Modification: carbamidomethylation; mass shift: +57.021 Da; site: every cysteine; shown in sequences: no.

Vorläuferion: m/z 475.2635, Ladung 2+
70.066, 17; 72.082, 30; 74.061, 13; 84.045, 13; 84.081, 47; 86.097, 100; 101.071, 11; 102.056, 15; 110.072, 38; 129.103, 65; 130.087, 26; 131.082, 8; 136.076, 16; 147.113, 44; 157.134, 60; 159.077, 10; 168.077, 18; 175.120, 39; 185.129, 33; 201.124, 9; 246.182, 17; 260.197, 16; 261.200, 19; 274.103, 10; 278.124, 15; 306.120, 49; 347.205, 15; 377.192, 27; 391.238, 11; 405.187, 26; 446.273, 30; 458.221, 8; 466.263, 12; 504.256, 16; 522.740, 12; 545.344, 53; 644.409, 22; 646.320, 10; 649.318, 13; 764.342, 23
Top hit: (pyro)-QGHVVVATR (prob. 99%)
Precursor mass error: -1.8 ppm; Share of listed intensity explained: 41%; Protein match: CbbX protein (cbbX, D8LPQ0); Protein positions: 209-217; Residues whose order the peaks leave open: Q1-G2, A7-T8
Marked peaks:
70.066, 17 [?]; 72.082, 30 [imm(V)]; 74.061, 13 [imm(T)]; 84.045, 13 [a1]; 84.081, 47 [?]; 86.097, 100 [?]; 101.071, 11 [imm(Q)]; 102.056, 15 [?]; 110.072, 38 [imm(H)]; 129.103, 65 [?]; 130.087, 26 [?]; 131.082, 8 [?]; 136.076, 16 [?]; 147.113, 44 [?]; 157.134, 60 [?]; 159.077, 10 [?]; 168.077, 18 [?]; 175.120, 39 [y1]; 185.129, 33 [?]; 201.124, 9 [?]; 246.182, 17 [?]; 260.197, 16 [?]; 261.200, 19 [?]; 274.103, 10 [?]; 278.124, 15 [a3]; 306.120, 49 [b3]; 347.205, 15 [y3]; 377.192, 27 [a4]; 391.238, 11 [y7^2]; 405.187, 26 [b4]; 446.273, 30 [y4]; 458.221, 8 [?]; 466.263, 12 [precursor-H2O^2]; 504.256, 16 [b5]; 522.740, 12 [?]; 545.344, 53 [y5]; 644.409, 22 [y6]; 646.320, 10 [?]; 649.318, 13 [?]; 764.342, 23 [?]

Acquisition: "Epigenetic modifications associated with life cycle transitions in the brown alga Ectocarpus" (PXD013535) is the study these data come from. Species: Ectocarpus siliculosus. Sample conditions: strain: Ec32; material: histones from isolated nuclei; extract: acid-extracted histones, SDS-PAGE gel band, protease digest. The proteins had been digested by trypsin. Setup: Q Exactive HF-X, HCD.